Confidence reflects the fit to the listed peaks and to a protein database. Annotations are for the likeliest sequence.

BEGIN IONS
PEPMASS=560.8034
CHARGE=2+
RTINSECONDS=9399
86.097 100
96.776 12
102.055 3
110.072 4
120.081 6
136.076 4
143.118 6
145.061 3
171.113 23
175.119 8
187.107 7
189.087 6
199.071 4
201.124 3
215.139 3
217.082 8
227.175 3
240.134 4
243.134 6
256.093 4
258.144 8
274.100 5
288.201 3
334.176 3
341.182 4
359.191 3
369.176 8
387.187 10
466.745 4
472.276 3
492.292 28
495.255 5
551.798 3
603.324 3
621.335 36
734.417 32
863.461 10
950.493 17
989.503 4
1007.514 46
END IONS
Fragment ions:
175.12,y1
288.20,y2
492.29,y4
621.34,y5
734.42,y6
950.49,y8
1007.51,y9
171.11,b2
387.19,b4
603.32,y5-H2O
466.75,y8-H2O^2+
989.50,y9-H2O
495.26,y9-H2O^2+
369.18,b4-H2O
143.12,a2
359.19,a4
551.80,precursor-H2O^2+
189.09,internal TD-CO
199.07,internal TD-H2O
215.14,internal LE-CO
217.08,internal TD
243.13,internal LE
256.09,internal GTD-H2O
274.10,internal GTD
86.10,Imm-L/I
102.06,Imm-E
120.08,Imm-F
Top hit: IGTDLEGFIR (0.99)
Modifications: none; Formula: C50H81N13O16; Cleavages seen: 7 of 9; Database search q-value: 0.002; Stretches of unproven order: T3-D4, G7-F8

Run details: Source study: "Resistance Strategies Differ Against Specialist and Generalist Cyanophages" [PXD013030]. Sample details: organism: Synechococcus; treatment: cyanophage infection. The digesting enzyme was trypsin. Measured on Q Exactive (HCD).